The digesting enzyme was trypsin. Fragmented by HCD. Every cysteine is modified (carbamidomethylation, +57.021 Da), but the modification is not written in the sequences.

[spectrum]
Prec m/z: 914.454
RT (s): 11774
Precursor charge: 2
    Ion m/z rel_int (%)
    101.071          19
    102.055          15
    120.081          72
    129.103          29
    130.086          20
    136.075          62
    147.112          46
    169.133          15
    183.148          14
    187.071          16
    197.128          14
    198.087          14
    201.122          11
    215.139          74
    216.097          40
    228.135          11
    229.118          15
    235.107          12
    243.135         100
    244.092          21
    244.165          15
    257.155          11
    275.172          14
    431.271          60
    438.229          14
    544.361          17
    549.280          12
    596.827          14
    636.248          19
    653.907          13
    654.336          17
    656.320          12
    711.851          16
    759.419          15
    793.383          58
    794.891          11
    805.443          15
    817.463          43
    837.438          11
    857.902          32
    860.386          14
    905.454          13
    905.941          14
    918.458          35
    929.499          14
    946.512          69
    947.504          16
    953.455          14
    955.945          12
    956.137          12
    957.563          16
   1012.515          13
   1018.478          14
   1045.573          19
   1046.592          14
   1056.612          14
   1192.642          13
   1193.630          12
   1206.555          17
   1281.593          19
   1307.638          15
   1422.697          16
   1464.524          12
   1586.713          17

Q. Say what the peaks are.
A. 147.112 y1, 275.172 y2, 431.271 y3, 544.361 y4, 817.463 y6, 946.512 y7, 1045.573 y8, 1192.642 y9, 596.827 y9(2+), 654.336 y10(2+), 1422.697 y11, 711.851 y11(2+), 793.383 y12(2+), 857.902 y13(2+), 243.135 b2, 636.248 b5, 129.103 y1-18, 130.086 y1-17, 215.139 a2, 905.454 precursor-18(2+), 905.941 precursor-17(2+), 201.122 int. VE-28, 229.118 int. VE, 101.071 imm. Q, 102.055 imm. E, 120.081 imm. F, 136.075 imm. Y

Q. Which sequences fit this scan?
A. IEYDDFVECLLRQK
Assignment confidence: near certain
Close rivals: none

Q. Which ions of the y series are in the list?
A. y1, y2, y3, y4, y6, y7, y8, y9, y10, y11, y12 and y13.

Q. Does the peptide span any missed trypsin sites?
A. The chain stayed uncut after R12, which makes 1.

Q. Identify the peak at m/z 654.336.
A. Peak at m/z 654.336, assigned y10(2+): the last 10 residues (DFVECLLRQK), charge 2+.